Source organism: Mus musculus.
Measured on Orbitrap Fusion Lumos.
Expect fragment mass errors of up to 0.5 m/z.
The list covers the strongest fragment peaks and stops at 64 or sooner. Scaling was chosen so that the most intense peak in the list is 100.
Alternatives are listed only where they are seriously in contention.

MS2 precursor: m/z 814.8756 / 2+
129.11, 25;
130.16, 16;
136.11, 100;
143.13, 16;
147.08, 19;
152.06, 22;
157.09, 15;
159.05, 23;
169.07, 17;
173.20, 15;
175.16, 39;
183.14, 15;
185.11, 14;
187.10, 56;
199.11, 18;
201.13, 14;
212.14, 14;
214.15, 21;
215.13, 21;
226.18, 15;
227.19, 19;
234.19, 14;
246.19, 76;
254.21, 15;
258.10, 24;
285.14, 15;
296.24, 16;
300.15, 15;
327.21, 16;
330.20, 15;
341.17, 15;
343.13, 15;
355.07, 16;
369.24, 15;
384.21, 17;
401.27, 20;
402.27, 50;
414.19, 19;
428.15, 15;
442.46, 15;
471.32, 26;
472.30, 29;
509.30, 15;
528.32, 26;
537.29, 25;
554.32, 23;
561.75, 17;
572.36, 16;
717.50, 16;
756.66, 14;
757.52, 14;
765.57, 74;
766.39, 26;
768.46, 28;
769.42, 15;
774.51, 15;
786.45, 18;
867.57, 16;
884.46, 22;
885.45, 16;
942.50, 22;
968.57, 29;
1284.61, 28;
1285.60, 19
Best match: ADASSLTVDVTS[+79.9663]PASK
Probability: 0.95
Modified residues: phosphorylation on S12
Elemental formula: C64H110N17O30P
Precursor error: +1.5 ppm
Matched intensity: 33%
Protein: Golgi reassembly-stacking protein 2 (Gorasp2, Q99JX3)
Protein positions: 407-422
Fragment matches: 147.08 is y1 | 234.19 is y2 | 402.27 is y4 | 884.46 is y8 | 1284.61 is y12 | 187.10 is b2 | 258.10 is b3 | 129.11 is y1-H2O | 384.21 is y4-H2O | 471.32 is y5-H3PO4 | 572.36 is y6-H3PO4 | 786.45 is y8-H3PO4 | 169.07 is b2-H2O | 327.21 is b4-H2O | 414.19 is b5-H2O | 159.05 is a2 | 765.57 is p-H3PO4 2+ | 1285.60 is y12 M+1